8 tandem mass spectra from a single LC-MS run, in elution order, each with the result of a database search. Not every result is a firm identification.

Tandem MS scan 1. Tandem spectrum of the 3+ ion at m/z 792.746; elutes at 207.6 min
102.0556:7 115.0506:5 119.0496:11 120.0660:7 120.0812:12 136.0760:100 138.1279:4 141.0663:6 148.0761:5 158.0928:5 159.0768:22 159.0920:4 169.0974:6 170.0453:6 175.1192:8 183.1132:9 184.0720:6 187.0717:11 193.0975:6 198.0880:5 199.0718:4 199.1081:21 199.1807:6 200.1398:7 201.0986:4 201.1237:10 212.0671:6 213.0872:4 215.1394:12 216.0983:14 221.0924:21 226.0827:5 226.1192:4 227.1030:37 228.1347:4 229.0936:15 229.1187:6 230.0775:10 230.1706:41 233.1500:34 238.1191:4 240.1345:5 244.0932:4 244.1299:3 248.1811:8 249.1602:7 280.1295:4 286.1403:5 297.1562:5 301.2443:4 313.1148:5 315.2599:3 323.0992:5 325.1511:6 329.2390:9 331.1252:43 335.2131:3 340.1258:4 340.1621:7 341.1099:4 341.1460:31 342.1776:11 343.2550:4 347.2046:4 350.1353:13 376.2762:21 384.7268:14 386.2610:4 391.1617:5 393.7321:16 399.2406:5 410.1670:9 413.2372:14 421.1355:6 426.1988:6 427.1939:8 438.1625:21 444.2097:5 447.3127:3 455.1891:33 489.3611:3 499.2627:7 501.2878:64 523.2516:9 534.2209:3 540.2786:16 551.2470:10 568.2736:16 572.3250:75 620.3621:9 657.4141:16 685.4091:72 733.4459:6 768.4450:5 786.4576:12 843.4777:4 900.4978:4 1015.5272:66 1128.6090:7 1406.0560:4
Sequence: [TMT6plex]-VGDAITGGDIYGEVPENNIIT 99%
Modified residues: a TMT 6/10/11-plex tag on the N-terminus; Backbone bonds with an ion: 12 of 20
Fragment ions:
| m/z | ion |
|---|---|
| 102.0556 | y1-H2O |
| 120.0660 | y1 |
| 136.0760 | imm Y |
| 198.0880 | internal TGG-H2O |
| 215.1394 | y2-H2O |
| 216.0983 | internal TGG |
| 230.0775 | internal GGD |
| 230.1706 | whole tag |
| 233.1500 | y2 |
| 244.0932 | internal GDA |
| 286.1403 | internal GDI |
| 301.2443 | a1 |
| 329.2390 | b1 |
| 331.1252 | internal TGGD |
| 341.1460 | internal PEN |
| 342.1776 | internal NNI |
| 350.1353 | internal YGE |
| 386.2610 | b2 |
| 455.1891 | internal PENN |
| 501.2878 | b3 |
| 568.2736 | internal PENNI |
| 572.3250 | b4 |
| 657.4141 | a5 |
| 685.4091 | b5 |
| 768.4450 | b6-H2O |
| 786.4576 | b6 |
| 843.4777 | b7 |
| 900.4978 | b8 |
| 1015.5272 | b9 |
| 1128.6090 | b10 |

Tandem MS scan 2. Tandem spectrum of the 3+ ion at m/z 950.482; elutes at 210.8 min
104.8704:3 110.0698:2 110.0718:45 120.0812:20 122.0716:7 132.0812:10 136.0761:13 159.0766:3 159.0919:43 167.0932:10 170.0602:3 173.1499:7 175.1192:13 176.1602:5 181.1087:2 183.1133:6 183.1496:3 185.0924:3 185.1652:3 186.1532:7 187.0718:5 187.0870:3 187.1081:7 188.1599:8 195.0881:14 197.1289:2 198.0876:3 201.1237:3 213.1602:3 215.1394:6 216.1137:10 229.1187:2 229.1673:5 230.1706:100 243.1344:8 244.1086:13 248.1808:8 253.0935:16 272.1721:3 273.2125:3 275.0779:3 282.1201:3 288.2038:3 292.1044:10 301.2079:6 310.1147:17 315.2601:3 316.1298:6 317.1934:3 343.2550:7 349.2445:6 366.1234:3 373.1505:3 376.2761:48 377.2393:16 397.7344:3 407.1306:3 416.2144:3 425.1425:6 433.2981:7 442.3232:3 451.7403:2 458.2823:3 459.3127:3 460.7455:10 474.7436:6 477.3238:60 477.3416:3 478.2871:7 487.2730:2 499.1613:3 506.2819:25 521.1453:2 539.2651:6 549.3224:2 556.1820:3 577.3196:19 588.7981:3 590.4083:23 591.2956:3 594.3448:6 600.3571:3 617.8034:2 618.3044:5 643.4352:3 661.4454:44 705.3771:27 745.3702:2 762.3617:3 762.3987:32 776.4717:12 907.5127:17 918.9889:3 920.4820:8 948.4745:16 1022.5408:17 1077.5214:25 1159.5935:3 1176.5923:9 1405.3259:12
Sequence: [TMT6plex]-FEAQGWEVLEVDGHDMDAITK[TMT6plex] as its M+1 isotope 99%
Modified residues: a TMT 6/10/11-plex tag on the N-terminus and a TMT 6/10/11-plex tag on K21; Backbone bonds with an ion: 16 of 20; Protein match: Transketolase (EMIHUDRAFT_437959, R1DMT8); Position in protein: 247-267
Fragment ions:
| m/z | ion |
|---|---|
| 110.0718 | imm H |
| 120.0812 | imm F |
| 159.0766 | internal DA-CO |
| 159.0919 | imm W |
| 167.0932 | internal GH-CO |
| 185.1652 | internal VL-CO |
| 187.0718 | internal DA |
| 195.0881 | internal GH |
| 197.1289 | internal IT-H2O |
| 201.1237 | internal EV-CO |
| 213.1602 | internal VL |
| 215.1394 | internal IT |
| 216.1137 | internal GW-CO |
| 229.1187 | internal EV |
| 230.1706 | whole tag |
| 243.1344 | internal LE |
| 244.1086 | internal GW |
| 253.0935 | internal HD |
| 310.1147 | internal DGH |
| 316.1298 | internal WE |
| 349.2445 | a1 |
| 373.1505 | internal GWE |
| 376.2761 | y1 |
| 377.2393 | b1 |
| 425.1425 | internal DGHD |
| 459.3127 | y2-H2O |
| 477.3238 | y2 |
| 478.2871 | a2 |
| 499.1613 | internal HDMD |
| 506.2819 | b2 |
| 549.3224 | a3 |
| 577.3196 | b3 |
| 590.4083 | y3 |
| 643.4352 | y4-H2O |
| 661.4454 | y4 |
| 705.3771 | b4 |
| 745.3702 | b5-NH3 |
| 762.3987 | b5 |
| 776.4717 | y5 |
| 907.5127 | y6 |
| 920.4820 | a6 |
| 948.4745 | b6 |
| 1022.5408 | y7 |
| 1077.5214 | b7 |
| 1159.5935 | y8 |
| 1176.5923 | b8 |

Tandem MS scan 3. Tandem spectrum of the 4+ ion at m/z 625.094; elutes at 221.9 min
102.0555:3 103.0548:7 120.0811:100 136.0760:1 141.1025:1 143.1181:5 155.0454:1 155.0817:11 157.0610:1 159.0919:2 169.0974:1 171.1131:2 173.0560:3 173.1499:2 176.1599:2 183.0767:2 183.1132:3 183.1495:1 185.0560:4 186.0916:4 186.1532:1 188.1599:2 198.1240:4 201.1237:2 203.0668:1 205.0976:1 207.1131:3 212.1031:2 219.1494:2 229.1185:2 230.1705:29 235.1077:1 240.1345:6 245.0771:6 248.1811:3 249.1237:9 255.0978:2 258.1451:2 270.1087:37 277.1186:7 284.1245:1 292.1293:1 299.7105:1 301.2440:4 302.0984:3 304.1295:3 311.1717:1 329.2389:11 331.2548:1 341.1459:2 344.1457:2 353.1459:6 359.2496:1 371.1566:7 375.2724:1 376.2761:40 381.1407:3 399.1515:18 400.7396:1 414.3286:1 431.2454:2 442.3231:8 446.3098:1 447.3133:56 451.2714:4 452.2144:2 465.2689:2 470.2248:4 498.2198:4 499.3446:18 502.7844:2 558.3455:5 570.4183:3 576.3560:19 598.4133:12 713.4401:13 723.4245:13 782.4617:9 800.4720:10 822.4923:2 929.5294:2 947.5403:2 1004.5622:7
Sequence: [TMT6plex]-VLGVDSFGLSAPGDEVFEAK[TMT6plex] as its M+2 isotope 99%
Modified residues: a TMT 6/10/11-plex tag on the N-terminus and a TMT 6/10/11-plex tag on K20; Backbone bonds with an ion: 13 of 19; Protein match: Transketolase (EMIHUDRAFT_437959, R1DMT8); Position in protein: 663-682
Fragment ions:
| m/z | ion |
|---|---|
| 102.0555 | imm E |
| 120.0811 | imm F |
| 141.1025 | internal AP-CO |
| 143.1181 | internal LG-CO |
| 155.0817 | internal PG |
| 169.0974 | internal AP |
| 171.1131 | internal LG |
| 173.0560 | internal GD |
| 183.1132 | internal LS-H2O |
| 185.0560 | internal DS-H2O |
| 201.1237 | internal LS |
| 203.0668 | internal DS |
| 205.0976 | internal FG |
| 207.1131 | internal SF-CO |
| 229.1185 | internal EV |
| 230.1705 | whole tag |
| 235.1077 | internal SF |
| 240.1345 | internal GLS-H2O |
| 245.0771 | internal DE |
| 249.1237 | internal FE-CO |
| 258.1451 | internal GLS |
| 270.1087 | internal PGD |
| 277.1186 | internal FE |
| 292.1293 | internal SFG |
| 301.2440 | a1 |
| 302.0984 | internal GDE |
| 329.2389 | b1 |
| 341.1459 | internal APGD |
| 344.1457 | internal DEV |
| 359.2496 | y1-NH3 |
| 376.2761 | y1 |
| 399.1515 | internal PGDE |
| 414.3286 | a2 |
| 442.3231 | b2 |
| 447.3133 | y2 |
| 498.2198 | internal PGDEV |
| 499.3446 | b3 |
| 558.3455 | y3-H2O |
| 570.4183 | a4 |
| 576.3560 | y3 |
| 598.4133 | b4 |
| 713.4401 | b5 |
| 723.4245 | y4 |
| 782.4617 | b6-H2O |
| 800.4720 | b6 |
| 822.4923 | y5 |
| 929.5294 | b7-H2O |
| 947.5403 | b7 |
| 1004.5622 | b8 |

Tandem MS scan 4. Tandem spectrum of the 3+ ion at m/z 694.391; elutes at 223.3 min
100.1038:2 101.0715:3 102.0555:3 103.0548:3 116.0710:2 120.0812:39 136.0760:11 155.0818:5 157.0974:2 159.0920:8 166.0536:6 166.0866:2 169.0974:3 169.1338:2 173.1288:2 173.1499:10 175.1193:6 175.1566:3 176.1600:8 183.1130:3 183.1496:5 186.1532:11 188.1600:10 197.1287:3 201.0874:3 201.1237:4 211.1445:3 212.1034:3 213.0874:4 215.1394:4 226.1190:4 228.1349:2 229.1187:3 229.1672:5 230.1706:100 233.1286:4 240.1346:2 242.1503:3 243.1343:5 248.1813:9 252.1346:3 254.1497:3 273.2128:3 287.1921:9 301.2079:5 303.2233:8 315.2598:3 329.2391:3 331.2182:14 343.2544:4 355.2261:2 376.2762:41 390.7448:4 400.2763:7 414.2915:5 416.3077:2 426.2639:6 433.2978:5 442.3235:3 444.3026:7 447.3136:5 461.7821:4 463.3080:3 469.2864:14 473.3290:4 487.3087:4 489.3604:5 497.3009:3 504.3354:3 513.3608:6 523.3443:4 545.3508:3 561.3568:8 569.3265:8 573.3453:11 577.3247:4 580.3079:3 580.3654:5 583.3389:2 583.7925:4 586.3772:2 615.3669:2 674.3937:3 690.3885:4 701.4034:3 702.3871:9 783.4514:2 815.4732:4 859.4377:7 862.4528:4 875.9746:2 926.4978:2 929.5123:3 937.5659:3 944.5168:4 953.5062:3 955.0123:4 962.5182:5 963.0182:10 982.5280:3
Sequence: no confident match

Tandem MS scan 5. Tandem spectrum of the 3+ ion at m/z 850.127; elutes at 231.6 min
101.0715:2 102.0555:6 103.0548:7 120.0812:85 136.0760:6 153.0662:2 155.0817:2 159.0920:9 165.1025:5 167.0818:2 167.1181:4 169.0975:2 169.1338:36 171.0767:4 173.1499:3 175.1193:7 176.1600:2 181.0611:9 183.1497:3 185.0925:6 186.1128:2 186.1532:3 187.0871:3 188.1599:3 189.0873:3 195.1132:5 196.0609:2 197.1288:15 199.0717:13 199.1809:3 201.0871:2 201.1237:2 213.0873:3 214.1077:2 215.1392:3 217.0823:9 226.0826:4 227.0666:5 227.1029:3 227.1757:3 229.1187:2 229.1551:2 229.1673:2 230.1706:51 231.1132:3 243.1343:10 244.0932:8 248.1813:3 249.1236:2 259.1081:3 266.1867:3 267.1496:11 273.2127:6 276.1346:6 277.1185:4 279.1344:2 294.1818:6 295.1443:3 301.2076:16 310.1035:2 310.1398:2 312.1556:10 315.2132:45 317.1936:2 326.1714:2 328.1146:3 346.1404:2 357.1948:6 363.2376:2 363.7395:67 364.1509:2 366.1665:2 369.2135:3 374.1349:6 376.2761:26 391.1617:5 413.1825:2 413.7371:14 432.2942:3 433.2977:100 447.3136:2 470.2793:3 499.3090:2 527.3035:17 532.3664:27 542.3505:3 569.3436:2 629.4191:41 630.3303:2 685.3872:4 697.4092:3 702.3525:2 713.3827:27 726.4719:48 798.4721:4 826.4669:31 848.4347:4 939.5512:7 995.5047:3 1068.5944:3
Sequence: [TMT6plex]-APEWLLESEFFQDPPVGK[TMT6plex] as its M+1 isotope 99%
Modified residues: a TMT 6/10/11-plex tag on the N-terminus and a TMT 6/10/11-plex tag on K18; Backbone bonds with an ion: 11 of 17; Protein match: GH16 domain-containing protein (EHUX00137_LOCUS46383, A0A6V2YZ68); Position in protein: 662-679
Fragment ions:
| m/z | ion |
|---|---|
| 101.0715 | imm Q |
| 102.0555 | imm E |
| 120.0812 | imm F |
| 159.0920 | imm W |
| 167.1181 | internal PP-CO |
| 169.1338 | internal PV-CO |
| 185.0925 | internal DP-CO |
| 189.0873 | internal ES-CO |
| 195.1132 | internal PP |
| 197.1288 | internal PV |
| 199.0717 | internal ES-H2O |
| 199.1809 | internal LL-CO |
| 213.0873 | internal DP |
| 215.1392 | internal LE-CO |
| 217.0823 | internal ES |
| 227.1029 | internal PE |
| 227.1757 | internal LL |
| 230.1706 | whole tag |
| 243.1343 | internal LE |
| 244.0932 | internal QD |
| 249.1236 | internal EF-CO |
| 259.1081 | internal EF-H2O |
| 267.1496 | internal FF-CO |
| 273.2127 | a1 |
| 276.1346 | internal FQ |
| 277.1185 | internal EF |
| 294.1818 | internal PPV |
| 295.1443 | internal FF |
| 301.2076 | b1 |
| 310.1398 | internal DPP |
| 315.2132 | y4 2+ |
| 346.1404 | internal SEF-H2O |
| 363.7395 | y5 2+ |
| 364.1509 | internal SEF |
| 376.2761 | y1 |
| 391.1617 | internal FQD |
| 413.1825 | internal PEW |
| 433.2977 | y2 |
| 499.3090 | a3 |
| 527.3035 | b3 |
| 532.3664 | y3 |
| 629.4191 | y4 |
| 685.3872 | a4 |
| 713.3827 | b4 |
| 726.4719 | y5 |
| 798.4721 | a5 |
| 826.4669 | b5 |
| 939.5512 | b6 |
| 1068.5944 | b7 |

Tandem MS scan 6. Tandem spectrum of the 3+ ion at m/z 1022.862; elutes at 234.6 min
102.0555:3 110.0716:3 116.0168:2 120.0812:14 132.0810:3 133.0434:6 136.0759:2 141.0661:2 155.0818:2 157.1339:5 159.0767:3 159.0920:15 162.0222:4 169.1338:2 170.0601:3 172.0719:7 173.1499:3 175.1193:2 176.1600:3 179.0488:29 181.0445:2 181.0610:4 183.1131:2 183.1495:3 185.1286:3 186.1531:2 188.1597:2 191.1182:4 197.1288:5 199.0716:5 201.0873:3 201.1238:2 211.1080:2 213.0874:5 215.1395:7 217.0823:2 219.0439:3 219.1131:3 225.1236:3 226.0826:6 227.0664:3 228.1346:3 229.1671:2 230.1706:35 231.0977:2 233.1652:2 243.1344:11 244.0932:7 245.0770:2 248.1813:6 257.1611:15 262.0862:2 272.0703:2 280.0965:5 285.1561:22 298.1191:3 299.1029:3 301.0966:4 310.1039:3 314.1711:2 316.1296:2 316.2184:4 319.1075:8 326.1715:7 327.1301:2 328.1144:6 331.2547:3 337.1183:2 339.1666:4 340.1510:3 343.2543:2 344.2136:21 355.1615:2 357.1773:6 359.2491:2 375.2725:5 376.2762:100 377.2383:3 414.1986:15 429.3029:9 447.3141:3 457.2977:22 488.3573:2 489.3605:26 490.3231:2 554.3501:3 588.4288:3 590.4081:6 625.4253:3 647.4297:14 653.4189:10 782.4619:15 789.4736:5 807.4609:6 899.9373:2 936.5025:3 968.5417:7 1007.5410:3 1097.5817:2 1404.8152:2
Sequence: [TMT6plex]-NLPVEWEDTELNELFAEC[Carbamidomethyl]GTIK[TMT6plex] as its M+1 isotope 99%
Modified residues: a TMT 6/10/11-plex tag on the N-terminus, carbamidomethylation on C18 and a TMT 6/10/11-plex tag on K22; Backbone bonds with an ion: 14 of 21
Fragment ions:
| m/z | ion |
|---|---|
| 102.0555 | imm E |
| 120.0812 | imm F |
| 133.0434 | imm C(cam) |
| 141.0661 | internal GT-H2O |
| 159.0767 | internal GT |
| 159.0920 | imm W |
| 169.1338 | internal PV-CO |
| 191.1182 | internal FA-CO |
| 197.1288 | internal PV |
| 199.0716 | internal DT-H2O |
| 201.0873 | internal AE |
| 213.0874 | internal TE-H2O |
| 215.1395 | internal TI |
| 217.0823 | internal DT |
| 219.1131 | internal FA |
| 225.1236 | internal EL-H2O |
| 226.0826 | internal NE-H2O |
| 227.0664 | internal ED-H2O |
| 228.1346 | internal LN |
| 230.1706 | whole tag |
| 231.0977 | internal TE |
| 243.1344 | internal EL |
| 244.0932 | internal NE |
| 245.0770 | internal ED |
| 298.1191 | internal EW-H2O |
| 301.0966 | internal C[Carbamidomethyl]GT-H2O |
| 316.1296 | internal EW |
| 316.2184 | a1 |
| 319.1075 | internal C[Carbamidomethyl]GT |
| 326.1715 | internal PVE |
| 339.1666 | internal ELN-H2O |
| 344.2136 | b1 |
| 357.1773 | internal ELN |
| 359.2491 | y1-NH3 |
| 376.2762 | y1 |
| 429.3029 | a2 |
| 457.2977 | b2 |
| 489.3605 | y2 |
| 554.3501 | b3 |
| 590.4081 | y3 |
| 625.4253 | a4 |
| 647.4297 | y4 |
| 653.4189 | b4 |
| 782.4619 | b5 |
| 807.4609 | y5 |
| 936.5025 | y6 |
| 968.5417 | b6 |
| 1007.5410 | y7 |
| 1097.5817 | b7 |

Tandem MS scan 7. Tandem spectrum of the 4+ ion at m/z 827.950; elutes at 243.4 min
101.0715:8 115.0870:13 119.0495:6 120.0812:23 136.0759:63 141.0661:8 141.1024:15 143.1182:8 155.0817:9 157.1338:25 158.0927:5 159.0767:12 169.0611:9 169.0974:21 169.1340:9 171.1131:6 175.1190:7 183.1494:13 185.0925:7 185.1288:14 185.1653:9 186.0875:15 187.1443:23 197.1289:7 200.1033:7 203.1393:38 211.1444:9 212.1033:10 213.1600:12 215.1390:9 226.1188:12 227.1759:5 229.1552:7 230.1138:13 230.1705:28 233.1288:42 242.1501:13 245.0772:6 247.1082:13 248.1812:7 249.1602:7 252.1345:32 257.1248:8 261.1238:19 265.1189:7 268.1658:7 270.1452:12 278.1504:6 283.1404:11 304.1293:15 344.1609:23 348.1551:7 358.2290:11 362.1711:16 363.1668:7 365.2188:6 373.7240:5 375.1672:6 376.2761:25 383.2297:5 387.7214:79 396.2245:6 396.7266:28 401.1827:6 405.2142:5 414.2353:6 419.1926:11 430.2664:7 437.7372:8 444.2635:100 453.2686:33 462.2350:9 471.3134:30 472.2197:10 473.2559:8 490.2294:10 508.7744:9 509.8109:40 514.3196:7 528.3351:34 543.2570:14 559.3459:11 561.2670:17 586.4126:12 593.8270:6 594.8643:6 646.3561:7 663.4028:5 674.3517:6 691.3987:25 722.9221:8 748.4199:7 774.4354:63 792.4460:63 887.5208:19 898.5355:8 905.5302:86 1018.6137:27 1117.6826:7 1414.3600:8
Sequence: [TMT6plex]-GALGYTIIVAANADEPATLQYIAPYTGAALA 90%
Modified residues: a TMT 6/10/11-plex tag on the N-terminus; Backbone bonds with an ion: 9 of 30; Protein match: ATP synthase subunit alpha, chloroplastic (atpA, Q4G397); Position in protein: 217-247
Fragment ions:
| m/z | ion |
|---|---|
| 101.0715 | imm Q |
| 136.0759 | imm Y |
| 185.1288 | y2-H2O |
| 200.1033 | internal GAA |
| 203.1393 | y2 |
| 212.1033 | internal TGA-H2O |
| 230.1138 | internal TGA |
| 230.1705 | whole tag |
| 242.1501 | internal ALG |
| 252.1345 | internal PAT-H2O |
| 257.1248 | internal AAN |
| 270.1452 | internal PAT |
| 344.1609 | internal PYT-H2O |
| 358.2290 | b2 |
| 362.1711 | internal PYT |
| 383.2297 | internal PATL |
| 405.2142 | internal LQY |
| 414.2353 | internal ATLQ |
| 419.1926 | internal PYTG |
| 471.3134 | b3 |
| 490.2294 | internal PYTGA |
| 528.3351 | b4 |
| 561.2670 | internal PYTGAA |
| 663.4028 | a5 |
| 674.3517 | internal PATLQY |
| 691.3987 | b5 |
| 774.4354 | b6-H2O |
| 792.4460 | b6 |
| 887.5208 | b7-H2O |
| 905.5302 | b7 |
| 1018.6137 | b8 |
| 1117.6826 | b9 |

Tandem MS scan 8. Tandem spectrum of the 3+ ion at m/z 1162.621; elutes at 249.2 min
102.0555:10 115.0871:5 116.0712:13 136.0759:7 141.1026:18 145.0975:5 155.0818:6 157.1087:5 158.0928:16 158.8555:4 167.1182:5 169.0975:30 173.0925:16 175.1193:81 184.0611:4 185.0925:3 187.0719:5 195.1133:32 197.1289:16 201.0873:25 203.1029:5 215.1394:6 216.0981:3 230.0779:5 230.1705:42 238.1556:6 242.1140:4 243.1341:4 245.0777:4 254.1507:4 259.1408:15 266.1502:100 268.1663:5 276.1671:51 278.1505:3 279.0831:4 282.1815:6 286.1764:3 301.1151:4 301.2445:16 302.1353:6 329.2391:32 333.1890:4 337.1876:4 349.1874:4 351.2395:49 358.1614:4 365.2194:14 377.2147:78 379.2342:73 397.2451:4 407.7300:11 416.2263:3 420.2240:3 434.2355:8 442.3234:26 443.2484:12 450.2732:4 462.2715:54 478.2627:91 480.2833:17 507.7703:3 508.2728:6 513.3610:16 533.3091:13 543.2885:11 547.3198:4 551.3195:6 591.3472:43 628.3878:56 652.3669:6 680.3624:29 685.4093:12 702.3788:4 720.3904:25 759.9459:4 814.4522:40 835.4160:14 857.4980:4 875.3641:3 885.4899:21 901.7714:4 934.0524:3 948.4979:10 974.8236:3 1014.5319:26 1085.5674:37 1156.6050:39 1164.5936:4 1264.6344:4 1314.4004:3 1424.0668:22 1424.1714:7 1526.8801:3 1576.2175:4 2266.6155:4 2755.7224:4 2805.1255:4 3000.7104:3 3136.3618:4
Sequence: [TMT6plex]-VLADGEAEAAPPALTAELASLTSQIDELTTTR as its M+2 isotope 99%
Modified residues: a TMT 6/10/11-plex tag on the N-terminus; Backbone bonds with an ion: 19 of 31; Protein match: DUF4079 domain-containing protein (EMIHUDRAFT_415582, R1CWY1); Position in protein: 128-159
Fragment ions:
| m/z | ion |
|---|---|
| 102.0555 | imm E |
| 141.1026 | internal AP-CO |
| 145.0975 | internal TA-CO |
| 155.0818 | internal TA-H2O |
| 157.1087 | y1-H2O |
| 158.0928 | y1-NH3 |
| 167.1182 | internal PP-CO |
| 169.0975 | internal AP |
| 173.0925 | internal TA |
| 175.1193 | y1 |
| 185.0925 | internal TT-H2O |
| 187.0719 | internal AD |
| 195.1133 | internal PP |
| 197.1289 | internal LT-H2O |
| 201.0873 | internal EA |
| 203.1029 | internal TT |
| 215.1394 | internal LT |
| 216.0981 | internal SQ |
| 230.1705 | whole tag |
| 243.1341 | internal EL |
| 245.0777 | internal DE |
| 259.1408 | y2-NH3 |
| 266.1502 | internal APP |
| 268.1663 | internal ALT-H2O |
| 276.1671 | y2 |
| 282.1815 | internal PAL |
| 286.1764 | internal ALT |
| 301.2445 | a1 |
| 302.1353 | internal TAE |
| 329.2391 | b1 |
| 337.1876 | internal AAPP |
| 358.1614 | internal IDE |
| 377.2147 | y3 |
| 379.2342 | internal PPAL |
| 442.3234 | b2 |
| 478.2627 | y4 |
| 480.2833 | internal PPALT |
| 513.3610 | b3 |
| 551.3195 | internal PPALTA |
| 591.3472 | y5 |
| 628.3878 | b4 |
| 680.3624 | y12-H2O 2+ |
| 685.4093 | b5 |
| 702.3788 | y6-H2O |
| 720.3904 | y6 |
| 814.4522 | b6 |
| 835.4160 | y7 |
| 857.4980 | a7 |
| 885.4899 | b7 |
| 948.4979 | y8 |
| 1014.5319 | b8 |
| 1085.5674 | b9 |
| 1156.6050 | b10 |
| 1264.6344 | y11 |

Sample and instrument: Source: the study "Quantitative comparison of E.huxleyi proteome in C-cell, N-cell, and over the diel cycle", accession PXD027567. This one is from Emiliania huxleyi. The sample was digested using trypsin. Instrument: Q Exactive HF, HCD.